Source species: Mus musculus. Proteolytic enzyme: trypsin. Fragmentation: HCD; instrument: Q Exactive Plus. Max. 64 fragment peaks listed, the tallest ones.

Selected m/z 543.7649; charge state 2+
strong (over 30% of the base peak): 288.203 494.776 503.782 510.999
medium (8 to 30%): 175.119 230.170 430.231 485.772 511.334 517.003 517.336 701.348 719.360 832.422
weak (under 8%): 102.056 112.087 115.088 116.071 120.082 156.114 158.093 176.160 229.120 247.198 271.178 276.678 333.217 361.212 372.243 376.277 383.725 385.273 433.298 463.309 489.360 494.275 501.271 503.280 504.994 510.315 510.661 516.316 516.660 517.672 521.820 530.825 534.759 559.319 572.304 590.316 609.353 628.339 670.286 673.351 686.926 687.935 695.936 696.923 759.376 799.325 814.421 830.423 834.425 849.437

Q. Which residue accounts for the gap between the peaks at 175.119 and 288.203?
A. It works out to 113.084, which fits leucine or isoleucine (L/I) (residue mass 113.084).

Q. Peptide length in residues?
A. Number of residues: 7.

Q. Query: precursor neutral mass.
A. 1085.515 Da. Working: subtract the proton mass 1.00728 from the m/z, then multiply by 2.

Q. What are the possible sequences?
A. {"(tmt)-MS(ph)AAELR": "99%"}

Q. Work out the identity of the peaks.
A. 102.056 -> Imm-E, 112.087 -> Imm-R-NH3, 158.093 -> y1-NH3, 175.119 -> y1, 230.170 -> intact tag, 271.178 -> y2-NH3, 288.203 -> y2, 333.217 -> a1, 361.212 -> b1, 430.231 -> b2-H3PO4, 494.776 -> precursor-H3PO4++, 501.271 -> b3-H3PO4, 534.759 -> precursor-H2O++, 559.319 -> y5, 572.304 -> b4-H3PO4, 628.339 -> y6-H3PO4, 670.286 -> b4, 701.348 -> b5-H3PO4, 799.325 -> b5

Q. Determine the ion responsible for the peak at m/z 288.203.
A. That's y2 at m/z 288.203, in other words the last 2 residues (LR), charge 1+.